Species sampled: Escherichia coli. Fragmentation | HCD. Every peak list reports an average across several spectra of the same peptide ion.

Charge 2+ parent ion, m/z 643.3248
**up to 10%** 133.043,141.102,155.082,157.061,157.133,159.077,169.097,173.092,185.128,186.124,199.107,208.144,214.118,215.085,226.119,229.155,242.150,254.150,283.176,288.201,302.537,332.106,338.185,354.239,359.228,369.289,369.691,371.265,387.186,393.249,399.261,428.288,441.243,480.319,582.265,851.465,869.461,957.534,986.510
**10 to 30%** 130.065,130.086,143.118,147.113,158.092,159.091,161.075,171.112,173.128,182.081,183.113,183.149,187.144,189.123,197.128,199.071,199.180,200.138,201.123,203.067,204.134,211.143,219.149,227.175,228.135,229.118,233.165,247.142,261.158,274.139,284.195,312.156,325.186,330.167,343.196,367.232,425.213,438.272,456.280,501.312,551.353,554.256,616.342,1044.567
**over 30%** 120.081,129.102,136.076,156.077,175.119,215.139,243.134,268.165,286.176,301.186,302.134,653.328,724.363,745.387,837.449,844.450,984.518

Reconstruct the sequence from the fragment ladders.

Taking the precursor at m/z 643.3248 with its charge of 2+, we get a neutral mass of 1284.635 Da.

y ladder from the C-terminus, baseline water + proton = 19.018:
y1 175.119: +156.101 = R
y2 338.185: +163.066 = Y
y3 425.213: +87.028 = S
y4 554.256: +129.043 = E
y5 653.328: +99.072 = V
y6 724.363: +71.035 = A
y7 837.449: +113.086 = L/I
y8 984.518: +147.069 = F
From the last y ion up to MH+: 301.12 = a mass that would fit D + W

Series: b; read from: N-terminus; start: a proton (1.007):
b2 203.067: +202.060 = a mass that would fit A + M, or C + V, or D + S
b3 302.134: +99.067 = V

The steps fix <gap 202.060>VFLAVESYR, where a mass stands for residues that they leave open. L = Leu or Ile.

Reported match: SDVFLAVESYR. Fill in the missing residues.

202.060: SD, 202.059 by calculation
Peptide mass: 1284.635 Da (calculated).

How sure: confident, 99%
Peak annotations: 724.363 y6, 837.449 y7, 136.076 immonium Y, 120.081 immonium F, 984.518 y8, 302.134 b3, 175.119 y1, 653.328 y5, 203.067 b2, 425.213 y3, 554.256 y4, 284.195 LAV internal, 274.139 a3, 158.092 y1-NH3, 338.185 y2, 387.186 AVES internal